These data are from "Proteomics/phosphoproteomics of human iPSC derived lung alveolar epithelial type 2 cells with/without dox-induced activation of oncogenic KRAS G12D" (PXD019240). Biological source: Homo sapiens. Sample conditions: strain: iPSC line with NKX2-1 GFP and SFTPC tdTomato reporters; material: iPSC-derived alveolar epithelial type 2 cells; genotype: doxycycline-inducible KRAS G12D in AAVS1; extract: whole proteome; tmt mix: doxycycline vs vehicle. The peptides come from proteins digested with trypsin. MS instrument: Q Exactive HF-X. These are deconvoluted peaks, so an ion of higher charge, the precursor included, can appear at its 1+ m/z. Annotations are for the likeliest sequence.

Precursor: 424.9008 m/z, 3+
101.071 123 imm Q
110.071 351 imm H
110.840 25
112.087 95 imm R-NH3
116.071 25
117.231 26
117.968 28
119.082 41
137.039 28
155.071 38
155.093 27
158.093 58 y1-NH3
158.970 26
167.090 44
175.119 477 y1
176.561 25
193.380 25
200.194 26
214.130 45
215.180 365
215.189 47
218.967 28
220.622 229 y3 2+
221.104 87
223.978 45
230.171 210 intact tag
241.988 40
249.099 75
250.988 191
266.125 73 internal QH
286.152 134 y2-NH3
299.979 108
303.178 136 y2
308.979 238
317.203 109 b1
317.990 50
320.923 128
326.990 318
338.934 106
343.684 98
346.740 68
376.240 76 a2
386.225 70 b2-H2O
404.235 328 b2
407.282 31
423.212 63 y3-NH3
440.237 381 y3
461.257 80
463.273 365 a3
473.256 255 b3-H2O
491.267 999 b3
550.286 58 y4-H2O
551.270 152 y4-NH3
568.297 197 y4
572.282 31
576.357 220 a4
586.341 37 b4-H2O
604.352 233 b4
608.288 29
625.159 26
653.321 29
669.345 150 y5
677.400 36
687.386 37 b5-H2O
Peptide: (tmt)-SSSLTQHQR
Confidence: 99%
Mods: a TMT 6/10/11-plex tag on the N-terminus | Formula: C49[13C]4H90N17[15N]O18 | Calculated monoisotopic mass: 1271.6785 Da | Error: +1.6 ppm | Bond coverage: 8 of 8 | Stretches of unproven order: none